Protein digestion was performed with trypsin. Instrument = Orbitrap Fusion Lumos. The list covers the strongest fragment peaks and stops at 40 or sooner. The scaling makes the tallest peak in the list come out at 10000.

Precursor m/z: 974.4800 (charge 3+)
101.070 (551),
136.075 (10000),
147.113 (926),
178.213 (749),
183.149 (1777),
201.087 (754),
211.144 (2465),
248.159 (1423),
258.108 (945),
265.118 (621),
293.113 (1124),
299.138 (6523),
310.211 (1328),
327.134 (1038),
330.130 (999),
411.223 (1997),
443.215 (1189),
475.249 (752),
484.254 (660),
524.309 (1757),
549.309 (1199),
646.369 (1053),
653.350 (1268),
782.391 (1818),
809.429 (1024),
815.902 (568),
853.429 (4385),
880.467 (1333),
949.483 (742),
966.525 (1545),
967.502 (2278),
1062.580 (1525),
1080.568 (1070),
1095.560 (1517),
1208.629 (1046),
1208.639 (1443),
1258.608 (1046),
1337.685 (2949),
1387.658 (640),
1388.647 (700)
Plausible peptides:
  YYPLVAQHYASLQEYEIAEELYTK (0.99)
Chemical formula: C137H197N29O42
Theoretical neutral mass: 2920.4171 Da
Error: +0.4 ppm
Backbone bonds with an ion: 12 of 23
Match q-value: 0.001
Precursor neutral mass: 2920.418 Da
Interpreted peaks: Q immonium = 101.070; Y immonium = 136.075; y1 = 147.113; int(PL-CO) = 183.149; int(AE) = 201.087; int(PL) = 211.144; y2 = 248.159; int(QE) = 258.108; int(YT) = 265.118; int(EY) = 293.113; a2 = 299.138; int(PLV) = 310.211; b2 = 327.134; int(AEE) = 330.130; y3 = 411.223; int(EIAE) = 443.215; y8-NH3++ = 475.249; y4 = 524.309; int(PLVAQH) = 646.369; y5 = 653.350; y6 = 782.391; y7 = 853.429; y8-NH3 = 949.483; y8 = 966.525; y9 = 1095.560; y10 = 1258.608; y11 = 1387.658